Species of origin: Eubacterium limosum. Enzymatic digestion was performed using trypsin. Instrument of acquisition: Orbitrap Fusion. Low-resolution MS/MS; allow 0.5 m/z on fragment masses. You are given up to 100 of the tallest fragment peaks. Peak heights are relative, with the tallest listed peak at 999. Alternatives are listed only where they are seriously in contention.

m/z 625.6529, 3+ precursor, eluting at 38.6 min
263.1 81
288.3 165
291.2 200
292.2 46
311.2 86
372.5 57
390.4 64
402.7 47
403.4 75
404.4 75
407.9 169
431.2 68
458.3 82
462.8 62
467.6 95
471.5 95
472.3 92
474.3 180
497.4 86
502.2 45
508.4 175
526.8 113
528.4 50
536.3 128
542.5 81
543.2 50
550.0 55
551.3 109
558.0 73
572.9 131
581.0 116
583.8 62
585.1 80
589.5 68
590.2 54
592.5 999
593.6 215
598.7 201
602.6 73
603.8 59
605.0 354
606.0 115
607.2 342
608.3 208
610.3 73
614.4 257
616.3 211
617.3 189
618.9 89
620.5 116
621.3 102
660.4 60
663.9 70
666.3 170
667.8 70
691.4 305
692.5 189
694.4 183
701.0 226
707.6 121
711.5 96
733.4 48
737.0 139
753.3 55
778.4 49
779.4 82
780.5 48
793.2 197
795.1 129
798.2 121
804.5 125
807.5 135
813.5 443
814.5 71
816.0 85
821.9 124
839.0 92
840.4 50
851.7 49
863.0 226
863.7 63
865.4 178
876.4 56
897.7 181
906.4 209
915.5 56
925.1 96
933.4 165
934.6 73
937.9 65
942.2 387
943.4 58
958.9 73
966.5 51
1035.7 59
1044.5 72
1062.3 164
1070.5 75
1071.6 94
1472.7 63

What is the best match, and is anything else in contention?
YVTEVVLEEFDFIGSK
Confidence: high, 99%
Alternative assignments: none

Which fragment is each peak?
b2 = 263.1 | y3 = 291.2 | b8-H2O²⁺ = 458.3 | b8²⁺ = 467.6 | y9²⁺ = 536.3 | y5 = 551.3 | b5 = 592.5 | b5 M+1 = 593.6 | b10²⁺ = 605.0 | y6 = 666.3 | b6 = 691.4 | b13²⁺ = 793.2 | b7 = 804.5 | y7 = 813.5 | y7 M+1 = 814.5 | b14²⁺ = 821.9 | b8-H2O = 915.5 | b8 = 933.4 | y8 = 942.2 | y8 M+1 = 943.4 | b9-H2O = 1044.5 | y9 = 1071.6

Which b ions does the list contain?
b2, b5, b6, b7, b8, b10, b13 and b14.

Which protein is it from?
Single-stranded DNA-binding protein (ssb, A0AAC9W251), residues 89 to 104.

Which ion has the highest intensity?
The peak at m/z 592.5 is the ion b5, which here means the first 5 residues (YVTEV), charge 1+.

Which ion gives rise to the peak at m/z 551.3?
The ion at m/z 551.3 is y5, corresponding to the last 5 residues (FIGSK), charge 1+.